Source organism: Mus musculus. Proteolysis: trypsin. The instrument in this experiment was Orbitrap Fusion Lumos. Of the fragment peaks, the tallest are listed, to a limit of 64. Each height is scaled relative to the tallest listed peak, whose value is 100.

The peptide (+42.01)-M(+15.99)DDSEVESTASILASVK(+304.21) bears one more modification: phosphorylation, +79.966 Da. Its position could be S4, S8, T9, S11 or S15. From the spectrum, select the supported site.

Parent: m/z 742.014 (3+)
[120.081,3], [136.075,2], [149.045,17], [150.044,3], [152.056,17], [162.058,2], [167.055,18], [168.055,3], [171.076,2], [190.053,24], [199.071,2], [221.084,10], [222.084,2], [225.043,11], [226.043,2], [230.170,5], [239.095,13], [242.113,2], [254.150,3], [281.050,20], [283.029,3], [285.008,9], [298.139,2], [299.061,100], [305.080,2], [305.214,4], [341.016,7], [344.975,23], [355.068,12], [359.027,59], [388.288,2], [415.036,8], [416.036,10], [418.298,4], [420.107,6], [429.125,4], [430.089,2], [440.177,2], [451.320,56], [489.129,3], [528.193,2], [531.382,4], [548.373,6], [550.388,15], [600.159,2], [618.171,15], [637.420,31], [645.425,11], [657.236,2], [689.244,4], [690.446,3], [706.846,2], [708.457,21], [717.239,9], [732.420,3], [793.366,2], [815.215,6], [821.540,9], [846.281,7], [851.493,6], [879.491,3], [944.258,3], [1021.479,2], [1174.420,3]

The observation of b6 at 815.215 and b7 at 944.258 is consistent with S4 and inconsistent with S8. Putting the modification on S4 matches b6 at 815.215 and b7 at 944.258; putting it on T9 does not. The evidence from b6 at 815.215 and b7 at 944.258 fits S4 and not S11. Site: S4. Peptide: (+42.01)-M(+15.99)DDS(+79.97)EVESTASILASVK(+304.21).

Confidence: 99%
Fragment annotation: a1 at 162.06, b1 at 190.05, b2 at 305.08, cleaved tag at 305.21, b3 at 420.11, y1 at 451.32, b4-98 at 489.13, y2 at 550.39, b5-98 at 618.17, y3 at 637.42, y4-18 at 690.45, y4 at 708.46, b6-98 at 717.24, b6 at 815.22, y5 at 821.54, b7-98 at 846.28, b7 at 944.26